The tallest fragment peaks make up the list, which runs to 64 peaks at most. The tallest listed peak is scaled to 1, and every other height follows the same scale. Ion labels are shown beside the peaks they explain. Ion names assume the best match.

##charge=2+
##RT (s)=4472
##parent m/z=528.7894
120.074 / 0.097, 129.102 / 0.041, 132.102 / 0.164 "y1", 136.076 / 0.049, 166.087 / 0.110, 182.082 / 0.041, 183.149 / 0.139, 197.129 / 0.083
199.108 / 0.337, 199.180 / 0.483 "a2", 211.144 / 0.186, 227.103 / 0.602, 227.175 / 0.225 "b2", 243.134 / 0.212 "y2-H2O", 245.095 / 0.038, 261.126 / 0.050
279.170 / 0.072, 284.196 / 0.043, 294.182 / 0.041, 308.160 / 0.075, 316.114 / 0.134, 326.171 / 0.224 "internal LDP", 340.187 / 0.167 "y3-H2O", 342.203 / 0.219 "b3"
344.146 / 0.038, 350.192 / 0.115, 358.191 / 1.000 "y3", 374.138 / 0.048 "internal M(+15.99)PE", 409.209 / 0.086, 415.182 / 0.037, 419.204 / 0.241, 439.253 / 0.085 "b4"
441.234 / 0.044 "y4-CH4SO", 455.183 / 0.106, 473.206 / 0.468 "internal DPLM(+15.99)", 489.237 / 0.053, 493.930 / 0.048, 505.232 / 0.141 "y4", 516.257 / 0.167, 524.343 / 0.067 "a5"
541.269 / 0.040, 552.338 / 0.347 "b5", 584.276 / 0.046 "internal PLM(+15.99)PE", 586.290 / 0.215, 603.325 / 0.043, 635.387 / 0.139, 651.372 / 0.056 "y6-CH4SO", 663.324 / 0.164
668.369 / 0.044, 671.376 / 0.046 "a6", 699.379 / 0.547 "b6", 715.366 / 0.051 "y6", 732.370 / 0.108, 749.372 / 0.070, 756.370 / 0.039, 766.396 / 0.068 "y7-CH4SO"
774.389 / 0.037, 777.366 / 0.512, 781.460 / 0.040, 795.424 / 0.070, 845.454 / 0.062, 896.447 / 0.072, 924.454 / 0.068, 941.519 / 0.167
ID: LLDPLM(+15.99)PEL (confident, 99%)
Modified residues: oxidation on M6
Formula: C48H81N9O15S
Calculated mass: 1055.5573 Da
Intensity explained: 49%
Measured neutral mass: 1055.564 Da

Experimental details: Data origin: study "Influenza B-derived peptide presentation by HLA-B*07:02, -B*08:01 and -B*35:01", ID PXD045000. Sample organism: Homo sapiens. The sample: strain: C1R.B*35:01; material: B-lymphoblastoid cells; genotype: transfected with HLA-B*35:01; treatment: uninfected; extract: HLA class I peptides immunopurified with W6/32 antibody; fraction: pool 4. Keep in mind that nobody digested this sample with a protease before measuring it. The mass spectrometer used for acquisition was Q Exactive.